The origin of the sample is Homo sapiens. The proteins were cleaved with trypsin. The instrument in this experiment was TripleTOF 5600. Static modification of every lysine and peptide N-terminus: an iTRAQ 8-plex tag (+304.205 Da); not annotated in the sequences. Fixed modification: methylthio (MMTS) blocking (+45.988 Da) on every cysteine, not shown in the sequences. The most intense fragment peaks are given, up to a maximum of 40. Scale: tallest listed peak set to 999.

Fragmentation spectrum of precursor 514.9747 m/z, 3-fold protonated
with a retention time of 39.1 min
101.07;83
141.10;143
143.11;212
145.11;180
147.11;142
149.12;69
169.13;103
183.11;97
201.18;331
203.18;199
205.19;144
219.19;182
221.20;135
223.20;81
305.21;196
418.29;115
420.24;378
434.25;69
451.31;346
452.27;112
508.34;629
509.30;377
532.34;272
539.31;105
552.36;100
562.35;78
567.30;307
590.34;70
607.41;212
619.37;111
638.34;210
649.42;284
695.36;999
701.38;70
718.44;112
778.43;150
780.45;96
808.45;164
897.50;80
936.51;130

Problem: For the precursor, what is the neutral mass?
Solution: Computed: 1541.902 Da. Method: (m/z − 1.00728) × 3.

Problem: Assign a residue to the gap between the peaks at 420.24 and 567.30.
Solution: Observed 147.06, residue mass 147.07, matched to phenylalanine (F).

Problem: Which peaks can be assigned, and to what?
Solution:
695.36 b4
508.34 y2
420.24 b1
509.30 parent-NH3+++
451.31 y1
567.30 b2
607.41 y3
638.34 b3
305.21 tag ion
808.45 b5
936.51 b6
718.44 y4-NH3
539.31 a2
780.45 a5
101.07 imm Q
562.35 y8++

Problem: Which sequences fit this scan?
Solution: DFAGIQVGK
Confidence in the match: 99%

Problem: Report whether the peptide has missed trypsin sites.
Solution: No missed cleavages.

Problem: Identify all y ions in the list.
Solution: y1, y2, y3 and y8.

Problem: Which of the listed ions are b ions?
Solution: b1, b2, b3, b4, b5 and b6.

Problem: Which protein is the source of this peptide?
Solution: Specifically androgen-regulated gene protein (SARG, Q9BW04), residues 538 to 546.